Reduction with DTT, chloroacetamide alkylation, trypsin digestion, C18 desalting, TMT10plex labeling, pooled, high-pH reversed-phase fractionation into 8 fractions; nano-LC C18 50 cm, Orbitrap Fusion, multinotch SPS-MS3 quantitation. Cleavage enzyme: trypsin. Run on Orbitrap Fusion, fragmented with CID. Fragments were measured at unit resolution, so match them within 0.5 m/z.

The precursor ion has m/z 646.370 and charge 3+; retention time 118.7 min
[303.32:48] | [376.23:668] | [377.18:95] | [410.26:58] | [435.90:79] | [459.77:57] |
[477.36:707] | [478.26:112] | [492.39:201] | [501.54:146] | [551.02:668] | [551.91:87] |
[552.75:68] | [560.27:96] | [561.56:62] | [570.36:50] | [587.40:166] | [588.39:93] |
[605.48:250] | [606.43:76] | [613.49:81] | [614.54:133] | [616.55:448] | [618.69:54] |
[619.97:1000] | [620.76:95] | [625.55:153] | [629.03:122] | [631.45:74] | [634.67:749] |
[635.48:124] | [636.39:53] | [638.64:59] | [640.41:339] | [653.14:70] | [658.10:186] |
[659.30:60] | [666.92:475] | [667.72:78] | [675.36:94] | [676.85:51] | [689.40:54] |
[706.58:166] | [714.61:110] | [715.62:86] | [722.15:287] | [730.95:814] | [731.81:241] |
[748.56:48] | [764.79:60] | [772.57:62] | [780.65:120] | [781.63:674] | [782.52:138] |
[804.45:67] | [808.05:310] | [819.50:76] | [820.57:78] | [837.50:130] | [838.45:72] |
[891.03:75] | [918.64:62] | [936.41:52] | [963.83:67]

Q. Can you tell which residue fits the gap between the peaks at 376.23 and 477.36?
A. With a residue mass of 101.05, threonine (T) matches the gap of 101.13.

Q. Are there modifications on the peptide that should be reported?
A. Modified: yes (a TMT 6/10/11-plex tag on the N-terminus and a TMT 6/10/11-plex tag on K13).

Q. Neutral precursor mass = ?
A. The expression (m/z − 1.00728) × 3 evaluates to 1936.088 Da.

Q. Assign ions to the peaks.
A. 376.23 y1; 477.36 y2; 605.48 y3; 303.32 y3^2+; 706.58 y4; 837.50 y5; 640.41 b4; 501.54 b7^2+; 551.02 b8^2+; 616.55 b9^2+; 666.92 b10^2+; 730.95 b11^2+; 781.63 b12^2+; 587.40 y3-H2O; 689.40 y4-NH3; 819.50 y5-H2O; 820.57 y5-NH3; 492.39 b7-H2O^2+; 658.10 b10-H2O^2+; 722.15 b11-H2O^2+; 377.18 y1 M+1; 478.26 y2 M+1; 606.43 y3 M+1; 838.45 y5 M+1

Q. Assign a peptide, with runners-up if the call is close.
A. [TMT6plex]-SHSVFTLVMTQTK[TMT6plex]
Confidence in the match: 0.99

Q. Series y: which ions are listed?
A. y1, y2, y3, y4 and y5.

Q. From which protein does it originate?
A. Kinesin-like protein KIF14 (KIF14, Q15058), residues 570 to 582.

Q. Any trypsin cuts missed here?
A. None.

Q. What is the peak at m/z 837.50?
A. At m/z 837.50 the ion is y5, which denotes the last 5 residues (MTQTK), charge 1+.